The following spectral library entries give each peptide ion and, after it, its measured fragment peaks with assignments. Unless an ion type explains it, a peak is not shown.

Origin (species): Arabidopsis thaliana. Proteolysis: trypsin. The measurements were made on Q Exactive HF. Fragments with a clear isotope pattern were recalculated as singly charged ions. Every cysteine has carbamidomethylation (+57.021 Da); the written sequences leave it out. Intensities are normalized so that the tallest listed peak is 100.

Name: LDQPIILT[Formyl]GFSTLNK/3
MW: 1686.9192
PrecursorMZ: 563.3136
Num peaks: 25
120.081 65 imm F
129.102 18 y1-H2O
147.113 12 y1
183.149 33 int PI-CO
197.129 16 int TL-H2O
201.124 13 a2
211.144 32 int PI
215.139 12 int TL
226.119 11 int QP
229.119 20 b2
261.155 46 y2
324.228 30 int PII
357.176 47 b3
374.240 19 y3
437.314 10 int PIIL
454.230 30 b4
475.288 22 y4
539.319 51 a5
567.313 83 b5
680.399 75 b6
709.388 29 y6
766.408 67 y7
877.440 100 y8-H2O
895.450 27 y8
1008.536 37 y9
Est. probability: 90%

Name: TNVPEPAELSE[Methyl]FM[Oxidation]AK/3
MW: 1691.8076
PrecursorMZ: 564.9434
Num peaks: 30
120.081 10 imm F
129.102 11 y1-H2O
141.102 8 int PA-CO
147.112 8 y1
169.097 13 int PA
197.128 8 int VP
199.108 17 int PE-CO
216.098 100 b2
218.150 8 y2
227.103 33 int PE
298.140 38 b3-NH3
315.166 40 b3
365.184 12 y3
395.193 17 b4-NH3
448.257 10 y4-CH4SO
512.252 42 y4
524.234 24 b5-NH3
541.263 34 b5
591.314 9 y5-CH4SO
655.313 31 y5
678.345 36 y6-CH4SO
709.351 10 b7
742.342 83 y6
791.428 13 y7-CH4SO
838.394 25 b8
855.426 24 y7
920.467 8 y8-CH4SO
984.469 12 y8
1088.555 9 y10-CH4SO
1152.559 37 y10
Est. probability: 90%

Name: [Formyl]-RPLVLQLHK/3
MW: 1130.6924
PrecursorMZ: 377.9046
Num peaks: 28
84.045 8 imm Q-NH3
84.081 6 imm K-NH3
86.097 76 imm L/I
101.071 7 imm Q
110.071 14 imm H
129.102 5 y1-H2O
130.087 5 y1-NH3
147.113 8 y1
185.104 5 b1
223.156 4 int LH-CO
242.149 6 int LQ
251.150 13 int LH
254.648 6 y4-NH3++
266.161 12 y2-H2O
282.156 11 b2
284.171 25 y2
367.245 11 a3
395.240 100 b3
397.256 17 y3
466.314 30 a4
492.292 6 int LQLH
494.308 90 b4
507.302 10 y4-H2O
508.288 23 y4-NH3
525.314 20 y4
607.393 14 b5
638.397 41 y5
735.447 2 b6
Est. probability: 85%